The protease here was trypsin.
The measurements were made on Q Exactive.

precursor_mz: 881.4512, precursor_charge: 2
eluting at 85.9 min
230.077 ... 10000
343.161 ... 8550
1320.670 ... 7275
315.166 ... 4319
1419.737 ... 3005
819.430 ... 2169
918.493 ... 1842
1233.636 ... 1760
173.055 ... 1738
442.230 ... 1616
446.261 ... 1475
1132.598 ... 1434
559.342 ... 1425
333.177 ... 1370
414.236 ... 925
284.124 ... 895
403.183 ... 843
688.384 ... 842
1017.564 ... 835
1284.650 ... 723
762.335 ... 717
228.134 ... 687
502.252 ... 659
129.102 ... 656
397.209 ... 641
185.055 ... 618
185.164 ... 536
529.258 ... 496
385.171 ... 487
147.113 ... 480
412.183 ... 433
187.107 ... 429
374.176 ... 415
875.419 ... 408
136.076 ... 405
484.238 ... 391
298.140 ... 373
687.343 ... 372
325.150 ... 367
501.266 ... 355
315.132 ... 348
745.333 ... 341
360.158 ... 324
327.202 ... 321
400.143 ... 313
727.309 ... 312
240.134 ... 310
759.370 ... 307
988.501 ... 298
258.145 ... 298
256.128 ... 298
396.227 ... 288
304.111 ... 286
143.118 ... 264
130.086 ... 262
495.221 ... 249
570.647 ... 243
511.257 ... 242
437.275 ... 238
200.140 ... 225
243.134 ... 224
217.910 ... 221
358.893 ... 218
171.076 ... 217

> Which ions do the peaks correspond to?
* 129.102 = y1-H2O
* 130.086 = y1-NH3
* 147.113 = y1
* 173.055 = b2
* 187.107 = int. VS
* 228.134 = int. GGL
* 230.077 = b3
* 243.134 = int. EL
* 258.145 = y2-H2O
* 304.111 = int. STD
* 315.166 = y3-H2O
* 325.150 = b4-H2O
* 327.202 = int. GGLV
* 333.177 = y3
* 343.161 = b4
* 360.158 = int. VME
* 374.176 = int. MEL
* 403.183 = int. VSTD
* 414.236 = a5
* 442.230 = b5
* 446.261 = y4
* 501.266 = a6
* 511.257 = b6-H2O
* 529.258 = b6
* 559.342 = y5
* 688.384 = y6
* 745.333 = b8
* 819.430 = y7
* 918.493 = y8
* 1017.564 = y9
* 1132.598 = y10
* 1233.636 = y11
* 1320.670 = y12
* 1419.737 = y13

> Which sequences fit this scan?
DGGLVSTDVVMELLGEK [99%]

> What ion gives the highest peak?
m/z 230.077 is assigned as b3, that is, the first 3 residues (DGG), charge 1+.

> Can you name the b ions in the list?
b2, b3, b4, b5, b6 and b8.